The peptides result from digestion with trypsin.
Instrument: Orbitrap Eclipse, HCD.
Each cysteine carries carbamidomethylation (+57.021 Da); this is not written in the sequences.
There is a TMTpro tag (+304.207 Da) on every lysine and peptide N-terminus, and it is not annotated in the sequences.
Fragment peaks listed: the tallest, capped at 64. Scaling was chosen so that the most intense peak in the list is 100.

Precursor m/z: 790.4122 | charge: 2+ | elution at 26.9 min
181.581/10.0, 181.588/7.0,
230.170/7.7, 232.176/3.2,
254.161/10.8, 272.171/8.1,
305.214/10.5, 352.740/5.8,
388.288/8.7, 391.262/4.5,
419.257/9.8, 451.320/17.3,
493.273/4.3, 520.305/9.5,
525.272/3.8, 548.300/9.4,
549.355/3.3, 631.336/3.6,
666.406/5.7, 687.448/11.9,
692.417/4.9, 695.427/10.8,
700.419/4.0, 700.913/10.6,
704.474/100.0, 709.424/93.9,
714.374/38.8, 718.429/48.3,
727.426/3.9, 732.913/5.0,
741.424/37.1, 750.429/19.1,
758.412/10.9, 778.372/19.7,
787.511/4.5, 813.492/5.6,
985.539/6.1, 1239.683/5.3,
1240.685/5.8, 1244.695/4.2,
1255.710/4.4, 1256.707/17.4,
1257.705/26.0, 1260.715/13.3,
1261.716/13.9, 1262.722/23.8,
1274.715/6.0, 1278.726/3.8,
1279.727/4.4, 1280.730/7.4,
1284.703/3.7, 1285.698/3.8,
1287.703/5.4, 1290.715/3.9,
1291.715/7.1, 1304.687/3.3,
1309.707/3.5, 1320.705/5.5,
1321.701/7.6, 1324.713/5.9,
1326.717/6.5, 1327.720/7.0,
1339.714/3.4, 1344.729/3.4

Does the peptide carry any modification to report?
Yes, it bears oxidation on M3 and phosphorylation on T4.

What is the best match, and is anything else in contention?
NEM(+15.99)T(+79.97)PRK
Probability correct: 99%

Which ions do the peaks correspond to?
- 451.320: y1 +K
- 704.474: y3 +PR
- 419.257: b1 +N
- 548.300: b2 +E
- 687.448: y3-NH3
- 787.511: y4-H3PO4
- 631.336: b3-CH4SO
- 778.372: b4-H3PO4
- 391.262: a1
- 520.305: a2
- 741.424: precursor-H3PO4^2+
- 758.412: precursor-CH4SO^2+
- 305.214: cleaved tag

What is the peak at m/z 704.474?
m/z 704.474 corresponds to y3, i.e. the last 3 residues (PRK), charge 1+.

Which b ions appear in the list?
b1 and b2.